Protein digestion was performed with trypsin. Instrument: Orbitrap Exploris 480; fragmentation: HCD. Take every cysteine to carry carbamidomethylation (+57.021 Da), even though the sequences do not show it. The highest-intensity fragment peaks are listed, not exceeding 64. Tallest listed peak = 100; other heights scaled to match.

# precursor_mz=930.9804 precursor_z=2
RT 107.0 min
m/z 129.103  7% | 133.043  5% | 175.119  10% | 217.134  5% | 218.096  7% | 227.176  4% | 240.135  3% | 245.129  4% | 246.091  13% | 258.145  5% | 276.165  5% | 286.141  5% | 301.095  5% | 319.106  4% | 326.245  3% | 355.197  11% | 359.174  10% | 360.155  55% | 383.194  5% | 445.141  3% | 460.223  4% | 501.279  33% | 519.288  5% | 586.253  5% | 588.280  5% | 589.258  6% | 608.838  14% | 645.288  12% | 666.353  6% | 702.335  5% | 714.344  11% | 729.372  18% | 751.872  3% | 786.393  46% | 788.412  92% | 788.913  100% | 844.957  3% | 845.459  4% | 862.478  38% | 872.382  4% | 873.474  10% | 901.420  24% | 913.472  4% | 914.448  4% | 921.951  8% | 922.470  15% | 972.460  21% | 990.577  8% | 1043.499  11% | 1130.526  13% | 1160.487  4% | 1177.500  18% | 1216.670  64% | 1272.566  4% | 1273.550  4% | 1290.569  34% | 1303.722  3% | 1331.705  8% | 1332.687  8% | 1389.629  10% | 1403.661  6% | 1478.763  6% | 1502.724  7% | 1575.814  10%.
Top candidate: N[Deamidated]GIPFDPEKPFVTSGVR
Posterior probability: 0.98
Bond coverage: 10 of 16
Ions assigned:
m/z 129.103  7% ? | 133.043  5% ? | 175.119  10% y1 | 217.134  5% ? | 218.096  7% ? | 227.176  4% ? | 240.135  3% ? | 245.129  4% ? | 246.091  13% ? | 258.145  5% a3 | 276.165  5% ? | 286.141  5% b3 | 301.095  5% ? | 319.106  4% ? | 326.245  3% ? | 355.197  11% a4 | 359.174  10% ? | 360.155  55% int. PFD | 383.194  5% b4 | 445.141  3% ? | 460.223  4% ? | 501.279  33% y5-H2O | 519.288  5% y5 | 586.253  5% int. PFDPE | 588.280  5% ? | 589.258  6% ? | 608.838  14% y11²⁺ | 645.288  12% b6 | 666.353  6% y12²⁺ | 702.335  5% ? | 714.344  11% int. PFDPEK | 729.372  18% ? | 751.872  3% ? | 786.393  46% ? | 788.412  92% y14²⁺ | 788.913  100% y14²⁺ 13C | 844.957  3% y15²⁺ | 845.459  4% y8-NH3 | 862.478  38% y8 | 872.382  4% ? | 873.474  10% y16²⁺ | 901.420  24% ? | 913.472  4% ? | 914.448  4% ? | 921.951  8% ? | 922.470  15% precursor-NH3²⁺ | 972.460  21% ? | 990.577  8% y9 | 1043.499  11% ? | 1130.526  13% ? | 1160.487  4% ? | 1177.500  18% ? | 1216.670  64% y11 | 1272.566  4% ? | 1273.550  4% ? | 1290.569  34% ? | 1303.722  3% ? | 1331.705  8% y12 | 1332.687  8% ? | 1389.629  10% ? | 1403.661  6% ? | 1478.763  6% y13 | 1502.724  7% ? | 1575.814  10% y14.